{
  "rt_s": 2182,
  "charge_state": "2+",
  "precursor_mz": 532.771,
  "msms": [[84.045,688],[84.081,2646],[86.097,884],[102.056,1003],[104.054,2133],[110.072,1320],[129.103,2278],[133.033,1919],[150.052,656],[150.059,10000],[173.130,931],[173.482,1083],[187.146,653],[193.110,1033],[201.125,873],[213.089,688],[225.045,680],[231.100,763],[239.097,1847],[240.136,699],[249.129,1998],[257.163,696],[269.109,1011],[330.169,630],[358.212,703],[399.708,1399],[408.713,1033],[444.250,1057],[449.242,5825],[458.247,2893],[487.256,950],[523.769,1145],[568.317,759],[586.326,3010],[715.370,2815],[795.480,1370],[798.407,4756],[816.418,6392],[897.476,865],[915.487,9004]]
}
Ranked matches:
1) KQTEVETVM 0.99
Modifications: none; Molecular formula: C44H77N11O17S; Explained intensity: 81%; Bond coverage: 7 of 8; Protein's organism: Homo sapiens; Stretches of unproven order: K1-Q2
Peak annotations: 84.045: immonium E-H2O, 84.081: immonium K-NH3, 102.056: immonium E, 104.054: immonium M, 150.059: y1, 173.130: TV-CO internal, 201.125: TV internal, 213.089: TE-H2O internal, 231.100: TE internal, 240.136: b2-NH3, 249.129: y2, 257.163: b2, 330.169: TEV internal, 358.212: b3, 399.708: b7-H2O²⁺, 408.713: b7²⁺, 449.242: b8-H2O²⁺, 458.247: b8²⁺, 487.256: b4, 523.769: p-H2O²⁺, 568.317: b5-H2O, 586.326: b5, 715.370: b6, 798.407: b7-H2O, 816.418: b7, 897.476: b8-H2O, 915.487: b8

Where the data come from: In terms of species, the sample is from Homo sapiens. Protease: none. Setup: Orbitrap Fusion, HCD.